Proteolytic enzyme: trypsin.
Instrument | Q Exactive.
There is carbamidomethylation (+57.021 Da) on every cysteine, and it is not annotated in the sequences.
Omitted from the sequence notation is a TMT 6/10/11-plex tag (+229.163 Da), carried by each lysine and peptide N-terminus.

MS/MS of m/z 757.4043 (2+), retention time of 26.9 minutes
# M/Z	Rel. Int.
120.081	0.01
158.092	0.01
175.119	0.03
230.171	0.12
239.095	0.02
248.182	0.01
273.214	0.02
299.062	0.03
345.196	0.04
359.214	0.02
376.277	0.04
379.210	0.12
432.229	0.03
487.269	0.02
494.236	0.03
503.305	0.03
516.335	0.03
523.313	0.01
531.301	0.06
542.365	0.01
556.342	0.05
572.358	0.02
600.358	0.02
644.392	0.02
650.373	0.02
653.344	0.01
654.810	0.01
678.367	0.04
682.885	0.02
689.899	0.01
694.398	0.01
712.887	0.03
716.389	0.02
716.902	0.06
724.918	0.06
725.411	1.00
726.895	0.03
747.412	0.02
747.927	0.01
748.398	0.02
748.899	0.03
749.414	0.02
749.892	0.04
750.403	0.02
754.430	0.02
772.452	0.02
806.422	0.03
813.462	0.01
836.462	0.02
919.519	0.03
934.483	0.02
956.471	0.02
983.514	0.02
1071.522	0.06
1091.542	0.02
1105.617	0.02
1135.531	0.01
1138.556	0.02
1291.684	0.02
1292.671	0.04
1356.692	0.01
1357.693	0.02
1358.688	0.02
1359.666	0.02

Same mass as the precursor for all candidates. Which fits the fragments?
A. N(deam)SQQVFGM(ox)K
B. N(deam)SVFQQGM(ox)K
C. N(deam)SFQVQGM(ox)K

N(deam)SVFQQGM(ox)K, listed as B. How many b and y ions does each candidate match? 6 for A, 11 for B and 7 for C.

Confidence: very strong
Ion assignments:
| m/z | ion |
|---|---|
| 725.411 | precursor-CH4SO++ |
| 230.171 | cleaved tag |
| 531.301 | b3 |
| 345.196 | b1 |
| 376.277 | y1 |
| 678.367 | b4 |
| 432.229 | b2 |
| 748.899 | precursor-NH3++ |
| 806.422 | b5 |
| 919.519 | y6-CH4SO |
| 516.335 | y3-CH4SO |
| 503.305 | a3 |
| 1105.617 | y8-CH4SO |
| 644.392 | y4-CH4SO |
| 748.398 | precursor-H2O++ |
| 983.514 | y6 |
| 934.483 | b6 |
| 650.373 | a4 |
| 836.462 | y5 |
| 1138.556 | b8 |
| 772.452 | y5-CH4SO |
| 523.313 | y2 |
| 120.081 | imm(F) |